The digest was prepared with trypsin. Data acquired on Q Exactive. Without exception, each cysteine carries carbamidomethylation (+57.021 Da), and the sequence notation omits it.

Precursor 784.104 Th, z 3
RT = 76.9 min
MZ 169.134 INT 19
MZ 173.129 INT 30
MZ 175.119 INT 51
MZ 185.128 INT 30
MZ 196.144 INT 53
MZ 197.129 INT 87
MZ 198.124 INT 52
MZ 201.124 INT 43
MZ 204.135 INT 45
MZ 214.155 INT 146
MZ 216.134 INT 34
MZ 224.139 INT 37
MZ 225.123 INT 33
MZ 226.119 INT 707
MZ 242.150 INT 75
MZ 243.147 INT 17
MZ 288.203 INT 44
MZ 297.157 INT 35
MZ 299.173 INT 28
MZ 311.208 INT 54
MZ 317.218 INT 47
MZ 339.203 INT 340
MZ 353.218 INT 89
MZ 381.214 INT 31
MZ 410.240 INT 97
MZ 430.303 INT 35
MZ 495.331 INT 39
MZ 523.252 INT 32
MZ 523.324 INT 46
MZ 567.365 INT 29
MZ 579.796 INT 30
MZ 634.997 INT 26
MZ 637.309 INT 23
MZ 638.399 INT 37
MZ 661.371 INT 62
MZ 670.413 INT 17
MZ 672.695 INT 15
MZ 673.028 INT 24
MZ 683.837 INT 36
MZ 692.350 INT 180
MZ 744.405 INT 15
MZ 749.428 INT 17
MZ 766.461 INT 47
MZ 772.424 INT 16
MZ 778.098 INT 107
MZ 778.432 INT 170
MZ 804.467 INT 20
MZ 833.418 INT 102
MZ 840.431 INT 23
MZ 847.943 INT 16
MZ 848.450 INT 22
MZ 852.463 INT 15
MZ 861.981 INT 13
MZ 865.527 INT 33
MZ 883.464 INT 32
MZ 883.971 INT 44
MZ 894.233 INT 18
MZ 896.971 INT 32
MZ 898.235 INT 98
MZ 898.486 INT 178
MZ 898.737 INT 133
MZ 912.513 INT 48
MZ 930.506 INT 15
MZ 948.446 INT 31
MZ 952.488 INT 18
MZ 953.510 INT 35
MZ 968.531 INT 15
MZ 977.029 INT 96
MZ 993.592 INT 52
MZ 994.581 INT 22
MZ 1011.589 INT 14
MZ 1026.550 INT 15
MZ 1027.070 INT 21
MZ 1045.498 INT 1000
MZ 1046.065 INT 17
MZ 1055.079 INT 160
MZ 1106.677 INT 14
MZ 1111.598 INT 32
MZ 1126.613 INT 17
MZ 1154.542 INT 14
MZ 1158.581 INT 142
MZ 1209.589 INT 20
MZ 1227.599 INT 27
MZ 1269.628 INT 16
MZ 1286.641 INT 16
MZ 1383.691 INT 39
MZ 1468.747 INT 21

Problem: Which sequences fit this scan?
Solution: QLGVETDRPFTLGAVQAHLLGK - confident

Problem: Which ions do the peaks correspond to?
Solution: 204.135 = y2, 214.155 = a2, 224.139 = b2-H2O, 225.123 = b2-NH3, 242.150 = b2, 299.173 = b3, 317.218 = y3, 381.214 = b4-NH3, 430.303 = y4, 567.365 = y5, 638.399 = y6, 749.428 = y7-NH3, 766.461 = y7, 778.098 = prec-H2O 3+, 778.432 = prec-NH3 3+, 804.467 = y15 2+, 847.943 = b16-H2O 2+, 848.450 = b16-NH3 2+, 861.981 = y16 2+, 865.527 = y8, 883.464 = b17-H2O 2+, 883.971 = b17-NH3 2+, 912.513 = y17 2+, 952.488 = b18-NH3 2+, 968.531 = y18-NH3 2+, 977.029 = y18 2+, 993.592 = y10, 1026.550 = y19 2+, 1046.065 = y20-H2O 2+, 1055.079 = y20 2+, 1106.677 = y11, 1227.599 = b11-NH3, 1468.747 = b14-NH3
Likely also present: IAPQIPDGDMLELR (2+, m/z 784.41): 175.119 = y1, 185.128 = b2, 288.203 = y2, 410.240 = b4, 523.324 = b5, 661.371 = y5, 833.418 = y7, 948.446 = y8, 1045.498 = y9, 1158.581 = y10, 1286.641 = y11, 1383.691 = y12